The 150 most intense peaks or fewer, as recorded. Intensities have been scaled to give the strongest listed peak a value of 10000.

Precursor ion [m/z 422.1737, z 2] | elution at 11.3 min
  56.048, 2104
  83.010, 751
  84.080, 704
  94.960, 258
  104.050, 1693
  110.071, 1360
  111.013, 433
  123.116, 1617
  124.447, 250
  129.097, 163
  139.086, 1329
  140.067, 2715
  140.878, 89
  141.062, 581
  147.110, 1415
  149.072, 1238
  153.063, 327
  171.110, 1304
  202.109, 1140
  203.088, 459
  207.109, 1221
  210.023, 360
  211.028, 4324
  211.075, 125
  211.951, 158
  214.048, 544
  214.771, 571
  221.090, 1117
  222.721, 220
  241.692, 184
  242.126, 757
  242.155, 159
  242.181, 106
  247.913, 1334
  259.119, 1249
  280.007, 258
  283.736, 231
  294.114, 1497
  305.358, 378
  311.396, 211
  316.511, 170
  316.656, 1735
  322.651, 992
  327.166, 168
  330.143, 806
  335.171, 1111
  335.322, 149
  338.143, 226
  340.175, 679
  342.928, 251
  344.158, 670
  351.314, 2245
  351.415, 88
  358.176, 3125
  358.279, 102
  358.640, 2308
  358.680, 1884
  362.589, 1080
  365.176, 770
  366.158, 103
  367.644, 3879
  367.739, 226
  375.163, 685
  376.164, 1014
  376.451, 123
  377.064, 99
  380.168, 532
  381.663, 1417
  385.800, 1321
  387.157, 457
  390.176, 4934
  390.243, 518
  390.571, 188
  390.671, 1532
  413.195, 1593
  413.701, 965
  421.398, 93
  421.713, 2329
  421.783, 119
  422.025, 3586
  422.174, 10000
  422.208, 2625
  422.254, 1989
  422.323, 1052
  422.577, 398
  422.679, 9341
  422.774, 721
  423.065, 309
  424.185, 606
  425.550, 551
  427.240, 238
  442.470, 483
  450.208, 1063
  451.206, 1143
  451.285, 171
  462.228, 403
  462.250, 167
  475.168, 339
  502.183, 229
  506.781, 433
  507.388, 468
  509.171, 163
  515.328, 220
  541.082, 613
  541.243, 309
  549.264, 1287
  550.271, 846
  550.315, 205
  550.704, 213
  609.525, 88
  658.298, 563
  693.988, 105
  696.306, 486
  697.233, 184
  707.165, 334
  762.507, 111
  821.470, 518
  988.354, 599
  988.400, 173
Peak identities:
* 147.110 = y1
* 335.171 = y3
* 450.208 = y4
* 549.264 = y5
* 696.306 = y6
* 509.171 = b4
* 697.233 = b6
* 366.158 = a3
* 390.176 = precursor-CH4SO 2+
* 422.174 = precursor 2+
* 84.080 = Imm-K-NH3
* 104.050 = Imm-M
* 550.271 = y5 13C
Top hit: M(+15.99)M(+15.99)VDGMK
Reliability: probable
Modifications: oxidation on M1 and oxidation on M2
Calculated mass: 842.3336 Da
Backbone bonds with an ion: 5 of 6
Measured neutral mass: 842.333 Da

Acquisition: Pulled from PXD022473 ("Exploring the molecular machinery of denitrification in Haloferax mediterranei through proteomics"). Biological source: Haloferax mediterranei ATCC 33500. The digest was prepared with trypsin. How were the ions fragmented? By CID.